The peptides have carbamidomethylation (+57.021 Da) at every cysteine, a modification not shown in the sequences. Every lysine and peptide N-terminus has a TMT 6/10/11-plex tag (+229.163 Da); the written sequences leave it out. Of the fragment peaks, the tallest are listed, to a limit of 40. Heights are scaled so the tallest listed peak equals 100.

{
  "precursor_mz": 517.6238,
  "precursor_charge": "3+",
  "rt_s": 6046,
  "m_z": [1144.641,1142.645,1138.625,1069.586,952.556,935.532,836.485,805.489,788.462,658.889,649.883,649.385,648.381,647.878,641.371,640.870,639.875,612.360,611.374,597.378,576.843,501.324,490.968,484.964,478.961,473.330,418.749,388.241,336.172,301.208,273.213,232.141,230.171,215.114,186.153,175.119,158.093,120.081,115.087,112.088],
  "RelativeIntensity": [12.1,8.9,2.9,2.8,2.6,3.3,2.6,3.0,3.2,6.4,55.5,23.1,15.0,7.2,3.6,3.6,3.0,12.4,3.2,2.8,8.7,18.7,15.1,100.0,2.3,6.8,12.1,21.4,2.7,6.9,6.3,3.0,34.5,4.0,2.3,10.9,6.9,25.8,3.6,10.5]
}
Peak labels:
- imm. R-NH3, 112.09
- imm. F, 120.08
- y1-NH3, 158.09
- y1, 175.12
- y2-NH3, 215.11
- intact tag, 230.17
- y2, 232.14
- a1, 273.21
- b1, 301.21
- b2, 388.24
- a3, 473.33
- precursor-H3PO4³⁺, 484.96
- b3, 501.32
- y8-H3PO4²⁺, 576.84
- b7-H3PO4²⁺, 611.37
- y5-H3PO4, 805.49
- y6-H3PO4, 952.56
Candidate: ASLFS[+79.9663]FKGR (near certain, 99%)
Precursor mass error: +4.6 ppm
Explained intensity: 57%
Bond coverage: 5 of 8
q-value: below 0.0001
From protein: Sodium channel protein type 2 subunit alpha (Scn2a, B1AWN6)
Residues: 575-583
Taxon: Mus musculus

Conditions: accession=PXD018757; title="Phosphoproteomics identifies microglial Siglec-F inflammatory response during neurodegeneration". The sample was prepared from Mus musculus. The sample: method: TMT labelled, phosphopeptide enrichment, LC-MS/MS. Proteins were cut into peptides with trypsin. The fragmentation method was HCD.